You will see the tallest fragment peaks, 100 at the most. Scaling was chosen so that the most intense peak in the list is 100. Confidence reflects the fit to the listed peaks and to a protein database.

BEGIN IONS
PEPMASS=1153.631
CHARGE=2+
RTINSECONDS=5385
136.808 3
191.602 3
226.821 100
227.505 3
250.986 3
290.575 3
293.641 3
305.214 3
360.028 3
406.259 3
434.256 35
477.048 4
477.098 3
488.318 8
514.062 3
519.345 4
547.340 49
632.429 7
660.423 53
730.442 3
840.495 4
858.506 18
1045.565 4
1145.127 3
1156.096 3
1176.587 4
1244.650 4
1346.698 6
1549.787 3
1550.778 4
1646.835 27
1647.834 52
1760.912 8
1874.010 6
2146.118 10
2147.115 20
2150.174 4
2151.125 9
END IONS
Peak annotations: 305.214 intact tag; 406.259 a1; 434.256 b1; 488.318 y4; 519.345 a2; 547.340 b2; 632.429 a3; 660.423 b3; 730.442 y6; 840.495 y7-H2O; 858.506 y7; 1145.127 prec-NH3++; 1244.650 y11; 1549.787 y14; 1550.778 y14 13C; 1646.835 y15; 1647.834 y15 13C
Putative peptide: (tmtpro)-ELLPGFTAEADQLELLSR (confidence 0.90)
Elemental formula: C97[13C]7H169N23[15N]2O33 | Matched intensity: 58% | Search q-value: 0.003 | Precursor neutral mass: 2305.247 Da

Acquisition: Protease used: trypsin. The instrument used was Orbitrap Fusion Lumos.